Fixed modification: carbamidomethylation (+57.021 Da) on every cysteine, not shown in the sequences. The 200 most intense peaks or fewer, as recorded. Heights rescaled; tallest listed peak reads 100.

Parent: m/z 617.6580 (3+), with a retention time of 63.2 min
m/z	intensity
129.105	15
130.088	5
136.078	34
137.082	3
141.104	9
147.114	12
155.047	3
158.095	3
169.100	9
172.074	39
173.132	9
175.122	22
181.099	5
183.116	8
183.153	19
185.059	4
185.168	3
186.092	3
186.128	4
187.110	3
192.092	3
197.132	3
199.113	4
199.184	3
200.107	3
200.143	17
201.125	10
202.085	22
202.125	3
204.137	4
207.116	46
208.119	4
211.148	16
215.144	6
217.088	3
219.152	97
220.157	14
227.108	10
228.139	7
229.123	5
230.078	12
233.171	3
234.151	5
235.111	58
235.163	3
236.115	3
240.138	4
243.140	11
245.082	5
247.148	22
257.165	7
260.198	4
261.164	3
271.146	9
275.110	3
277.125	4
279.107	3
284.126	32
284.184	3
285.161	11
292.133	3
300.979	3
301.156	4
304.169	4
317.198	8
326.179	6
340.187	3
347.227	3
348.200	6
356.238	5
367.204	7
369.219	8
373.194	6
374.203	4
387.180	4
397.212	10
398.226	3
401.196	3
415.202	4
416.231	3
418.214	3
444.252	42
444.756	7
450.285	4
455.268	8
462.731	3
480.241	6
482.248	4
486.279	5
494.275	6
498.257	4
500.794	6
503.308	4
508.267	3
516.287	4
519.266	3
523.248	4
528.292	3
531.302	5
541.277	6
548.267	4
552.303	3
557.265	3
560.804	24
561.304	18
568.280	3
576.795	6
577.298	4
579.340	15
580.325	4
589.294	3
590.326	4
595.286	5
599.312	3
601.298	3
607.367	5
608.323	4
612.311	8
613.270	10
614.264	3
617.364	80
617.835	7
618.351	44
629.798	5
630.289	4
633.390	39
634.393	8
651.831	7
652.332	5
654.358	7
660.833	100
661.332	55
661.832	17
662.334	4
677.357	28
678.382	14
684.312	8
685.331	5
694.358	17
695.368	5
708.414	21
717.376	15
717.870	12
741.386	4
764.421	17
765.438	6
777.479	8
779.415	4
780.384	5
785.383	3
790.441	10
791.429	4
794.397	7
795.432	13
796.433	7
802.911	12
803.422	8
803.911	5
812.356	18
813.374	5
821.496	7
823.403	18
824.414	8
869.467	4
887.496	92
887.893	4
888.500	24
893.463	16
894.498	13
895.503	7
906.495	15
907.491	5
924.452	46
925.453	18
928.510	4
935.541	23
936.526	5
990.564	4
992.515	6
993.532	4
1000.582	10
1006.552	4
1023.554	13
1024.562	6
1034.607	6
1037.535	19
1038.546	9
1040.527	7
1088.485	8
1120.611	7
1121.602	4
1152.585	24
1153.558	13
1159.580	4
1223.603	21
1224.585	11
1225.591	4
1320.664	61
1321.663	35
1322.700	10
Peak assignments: {"158.10": "y1-NH3", "175.12": "y1", "219.15": "a2", "220.16": "a2 isotope", "247.15": "b2", "271.15": "VGN internal", "284.13": "PAD internal", "285.16": "GNL internal", "304.17": "b3", "397.21": "LPAD internal", "418.21": "b4", "450.29": "y3", "462.73": "y7^2+", "503.31": "a5", "519.27": "y8^2+", "531.30": "b5", "568.28": "y9-NH3^2+", "576.80": "y9^2+", "577.30": "y9^2+ isotope", "579.34": "y4", "612.31": "y10^2+", "651.83": "y11-H2O^2+", "652.33": "y11-H2O^2+ isotope", "660.83": "y11^2+", "661.33": "y11^2+ isotope", "661.83": "y11^2+ 2nd isotope", "662.33": "y11^2+ 3rd isotope", "694.36": "y5", "695.37": "y5 isotope", "717.38": "y12^2+", "794.40": "y14-NH3^2+", "802.91": "y14^2+", "823.40": "y6", "824.41": "y6 isotope", "924.45": "y7", "925.45": "y7 isotope", "1037.54": "y8", "1038.55": "y8 isotope", "1152.59": "y9", "1223.60": "y10", "1320.66": "y11", "1321.66": "y11 isotope"}
Sequence: FVGNLPADITEDEFKR
How sure: 99%
Modified residues: none
Precursor mass error: +16.8 ppm
Cleavages seen: 13 of 15
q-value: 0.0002
Source protein: Splicing factor, proline- and glutamine-rich (SFPQ, P23246)
Observed mass: 1849.952 Da
Termini: one end was not made by the enzyme

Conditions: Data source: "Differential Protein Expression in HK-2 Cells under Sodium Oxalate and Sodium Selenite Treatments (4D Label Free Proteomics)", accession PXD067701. The material is from Homo sapiens. Conditions of this sample: strain: HK-2; material: cells; treatment: sodium oxalate. The peptides result from digestion with trypsin. MS instrument: Q Exactive | fragmentation: HCD.